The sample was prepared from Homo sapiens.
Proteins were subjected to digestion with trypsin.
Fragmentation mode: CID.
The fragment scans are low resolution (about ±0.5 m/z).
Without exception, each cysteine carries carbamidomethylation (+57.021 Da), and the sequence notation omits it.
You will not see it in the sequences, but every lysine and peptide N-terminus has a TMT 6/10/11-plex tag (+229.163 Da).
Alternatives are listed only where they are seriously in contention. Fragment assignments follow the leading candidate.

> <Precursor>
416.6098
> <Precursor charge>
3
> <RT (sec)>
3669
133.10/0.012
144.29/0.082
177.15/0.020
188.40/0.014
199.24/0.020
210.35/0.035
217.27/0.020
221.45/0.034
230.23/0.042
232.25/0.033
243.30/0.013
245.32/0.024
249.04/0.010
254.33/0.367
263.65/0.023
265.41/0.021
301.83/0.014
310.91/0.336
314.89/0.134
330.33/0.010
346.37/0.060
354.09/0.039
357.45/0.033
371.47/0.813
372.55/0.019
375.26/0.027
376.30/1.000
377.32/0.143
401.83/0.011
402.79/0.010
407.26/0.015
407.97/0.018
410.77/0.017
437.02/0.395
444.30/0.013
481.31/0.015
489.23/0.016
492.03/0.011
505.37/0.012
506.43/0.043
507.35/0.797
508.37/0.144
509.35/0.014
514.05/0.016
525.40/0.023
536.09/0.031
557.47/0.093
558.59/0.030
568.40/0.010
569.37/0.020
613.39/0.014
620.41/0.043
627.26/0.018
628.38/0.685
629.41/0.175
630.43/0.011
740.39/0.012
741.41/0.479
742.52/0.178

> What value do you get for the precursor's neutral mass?
Result 1246.808 Da; calc: (m/z − 1.00728) × 3.

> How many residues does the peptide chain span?
7 amino acid residues.

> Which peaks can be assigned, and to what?
254.33  y2++
310.91  y3++
314.89  b4++
346.37  y4++
371.47  b5++
376.30  y1
377.32  y1 13C
437.02  b6++
507.35  y2
508.37  y2 13C
557.47  b3
558.59  b3 13C
620.41  y3
628.38  b4
629.41  b4 13C
741.41  b5
742.52  b5 13C

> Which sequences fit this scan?
TILALMK
Match confidence: very strong
Next best: none